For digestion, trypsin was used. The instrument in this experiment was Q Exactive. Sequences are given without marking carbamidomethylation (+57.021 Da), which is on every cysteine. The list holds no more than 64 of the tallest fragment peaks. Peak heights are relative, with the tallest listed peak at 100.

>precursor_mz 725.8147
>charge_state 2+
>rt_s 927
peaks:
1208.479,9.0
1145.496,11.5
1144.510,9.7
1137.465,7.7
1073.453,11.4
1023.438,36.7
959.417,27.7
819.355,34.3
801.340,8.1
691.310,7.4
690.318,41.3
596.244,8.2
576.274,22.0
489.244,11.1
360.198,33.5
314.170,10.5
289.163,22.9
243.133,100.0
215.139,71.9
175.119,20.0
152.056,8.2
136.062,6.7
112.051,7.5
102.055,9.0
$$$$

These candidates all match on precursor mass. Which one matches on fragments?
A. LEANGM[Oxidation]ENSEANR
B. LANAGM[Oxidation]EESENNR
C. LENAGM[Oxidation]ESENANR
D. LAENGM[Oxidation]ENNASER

A, i.e. LEANGM[Oxidation]ENSEANR. Count the b and y ions that match: 11 for A, 2 for B, 7 for C and 6 for D.

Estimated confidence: secure
Peak annotations: 102.06 -> imm(E) | 175.12 -> y1 | 215.14 -> a2 | 243.13 -> b2 | 289.16 -> y2 | 314.17 -> b3 | 360.20 -> y3 | 489.24 -> y4 | 576.27 -> y5 | 596.24 -> y11-17^2 | 690.32 -> y6 | 801.34 -> y7-18 | 819.36 -> y7 | 959.42 -> y9-64 | 1137.47 -> y10 | 1208.48 -> y11